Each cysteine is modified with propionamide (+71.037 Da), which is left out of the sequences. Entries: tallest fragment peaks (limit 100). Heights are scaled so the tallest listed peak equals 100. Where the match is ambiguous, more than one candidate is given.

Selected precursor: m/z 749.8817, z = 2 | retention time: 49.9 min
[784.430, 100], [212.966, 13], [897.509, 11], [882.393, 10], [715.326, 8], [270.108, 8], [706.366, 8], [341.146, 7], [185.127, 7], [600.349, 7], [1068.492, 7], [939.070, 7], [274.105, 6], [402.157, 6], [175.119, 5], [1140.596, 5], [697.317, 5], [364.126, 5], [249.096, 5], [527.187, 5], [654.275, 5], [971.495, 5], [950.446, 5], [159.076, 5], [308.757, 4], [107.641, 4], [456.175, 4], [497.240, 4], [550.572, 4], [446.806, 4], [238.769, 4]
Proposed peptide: EASADQLPSPSQLR (0.90)
Explained intensity: 64% | Taxon: Bos taurus | Neutral mass: 1497.749 Da
Ion assignments:
m/z 159.076: int(AS)
m/z 175.119: y1+
m/z 270.108: b3-H2O+
m/z 274.105: int(SAD)
m/z 341.146: b4-H2O+
m/z 456.175: b5-H2O+
m/z 600.349: y5+
m/z 697.317: b7-H2O+
m/z 715.326: b7+
m/z 784.430: y7+
m/z 882.393: b9-NH3+
m/z 897.509: y8+
m/z 1140.596: y10+

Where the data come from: The sample was prepared from Bos taurus. The sample: strain: German Holstein; material: kidney cortex and medulla; medium: total mixed ration, 15% crude protein. Proteins were cut into peptides with trypsin. Instrument: Q Exactive HF.